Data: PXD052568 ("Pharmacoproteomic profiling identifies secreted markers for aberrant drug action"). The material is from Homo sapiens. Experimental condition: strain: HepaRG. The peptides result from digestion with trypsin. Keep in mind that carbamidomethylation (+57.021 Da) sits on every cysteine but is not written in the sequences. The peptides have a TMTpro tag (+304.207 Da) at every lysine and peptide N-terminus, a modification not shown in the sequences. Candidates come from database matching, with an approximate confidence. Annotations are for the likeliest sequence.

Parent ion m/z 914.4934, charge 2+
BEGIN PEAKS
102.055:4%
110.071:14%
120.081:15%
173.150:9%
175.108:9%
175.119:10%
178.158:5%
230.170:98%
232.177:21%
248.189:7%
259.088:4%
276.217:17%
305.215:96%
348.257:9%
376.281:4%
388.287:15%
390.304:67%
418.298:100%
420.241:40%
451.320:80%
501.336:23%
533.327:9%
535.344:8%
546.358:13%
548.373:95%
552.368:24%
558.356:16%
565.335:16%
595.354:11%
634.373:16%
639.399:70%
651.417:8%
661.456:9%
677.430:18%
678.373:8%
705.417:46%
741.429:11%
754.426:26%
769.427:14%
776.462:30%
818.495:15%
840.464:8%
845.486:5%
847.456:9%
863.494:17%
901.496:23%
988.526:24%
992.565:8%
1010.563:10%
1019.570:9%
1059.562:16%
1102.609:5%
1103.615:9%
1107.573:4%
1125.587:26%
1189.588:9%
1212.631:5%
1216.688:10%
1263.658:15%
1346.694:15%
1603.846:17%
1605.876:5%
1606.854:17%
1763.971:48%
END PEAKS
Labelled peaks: 120.081 = imm(F), 305.215 = intact tag, 390.304 = a1+, 418.298 = b1+, 451.320 = y1+, 501.336 = b2-CH4SO+, 535.344 = y2-NH3+, 552.368 = y2+, 558.356 = b3-CH4SO+, 565.335 = b2+, 639.399 = y3+, 741.429 = a4+, 754.426 = y4+, 769.427 = b4+, 776.462 = b5-CH4SO+, 840.464 = b5+, 863.494 = b6-CH4SO+, 901.496 = y5+, 988.526 = y6+, 1010.563 = b7-CH4SO+, 1059.562 = y7+, 1125.587 = b8-CH4SO+, 1189.588 = b8+, 1263.658 = y9+, 1346.694 = y10-CH4SO+
Assignment: LM[Oxidation]GFASFDSTK (99%)
Modifications: oxidation on M2
Molecular formula: C70[13C]14H132N14[15N]4O24S
Error: -0.6 ppm
Intensity explained: 53%
Bonds covered: 9 of 10
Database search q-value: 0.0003
Protein: U4/U6.U5 small nuclear ribonucleoprotein 27 kDa protein (SNRNP27, Q8WVK2)
Measured neutral mass: 1826.972 Da